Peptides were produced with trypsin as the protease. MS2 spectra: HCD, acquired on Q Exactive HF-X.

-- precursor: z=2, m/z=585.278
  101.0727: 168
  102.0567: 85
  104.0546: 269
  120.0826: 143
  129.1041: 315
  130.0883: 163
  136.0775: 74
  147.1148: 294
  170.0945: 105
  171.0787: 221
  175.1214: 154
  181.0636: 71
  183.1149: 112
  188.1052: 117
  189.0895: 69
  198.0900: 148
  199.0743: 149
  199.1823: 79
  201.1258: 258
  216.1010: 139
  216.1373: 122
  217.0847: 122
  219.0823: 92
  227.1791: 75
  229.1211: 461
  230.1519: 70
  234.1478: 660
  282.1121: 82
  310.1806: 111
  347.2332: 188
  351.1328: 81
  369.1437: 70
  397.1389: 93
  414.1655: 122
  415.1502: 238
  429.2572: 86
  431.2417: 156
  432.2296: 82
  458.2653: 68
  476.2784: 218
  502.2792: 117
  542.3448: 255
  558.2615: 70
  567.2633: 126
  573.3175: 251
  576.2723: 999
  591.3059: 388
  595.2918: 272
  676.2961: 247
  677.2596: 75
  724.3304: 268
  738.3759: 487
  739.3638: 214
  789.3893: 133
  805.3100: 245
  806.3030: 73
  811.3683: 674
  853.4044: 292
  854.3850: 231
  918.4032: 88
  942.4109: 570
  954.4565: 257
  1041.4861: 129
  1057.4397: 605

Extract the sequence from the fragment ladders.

Converting the precursor at m/z 585.278 (2+) to neutral mass gives 1168.541 Da.

y ladder, read from the C-terminal end, beginning with water plus a proton (19.018):
y1 147.1148: +128.0970 = K
y2 234.1478: +87.0330 = S
y3 347.2332: +113.0854 = L/I
y4 476.2784: +129.0452 = E
y5 591.3059: +115.0275 = D
y6 738.3759: +147.0700 = F
y7 853.4044: +115.0285 = D
y8 954.4565: +101.0521 = T
y9 1041.4861: +87.0296 = S
Final y -> MH+: 128.06 = Q

The peptide QSTDFDEISK is the match, with a theoretical mass of 1168.525 Da. Telling L from I takes more than these masses.

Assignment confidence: confident
Ion assignments:
  101.0727 a1
  102.0567 imm E
  120.0826 imm F
  129.1041 y1-H2O
  130.0883 y1-NH3
  147.1148 y1
  171.0787 internal ST-H2O
  183.1149 internal IS-H2O
  188.1052 a2
  189.0895 internal ST
  198.0900 b2-H2O
  199.0743 b2-NH3
  201.1258 internal IS
  216.1010 b2
  216.1373 y2-H2O
  217.0847 internal TD
  234.1478 y2
  347.2332 y3
  414.1655 b4-H2O
  415.1502 b4-NH3
  458.2653 y4-H2O
  476.2784 y4
  576.2723 prec-H2O²⁺
  591.3059 y5
  738.3759 y6
  805.3100 b7-H2O
  853.4044 y7
  918.4032 b8-H2O
  954.4565 y8
  1041.4861 y9
Another precursor seems to contribute: IDMSEYQER (2+, m/z 585.77): y1 175.1214, b2 229.1211, y4 595.2918, y5 724.3304, y6 811.3683, y7 942.4109, y8 1057.4397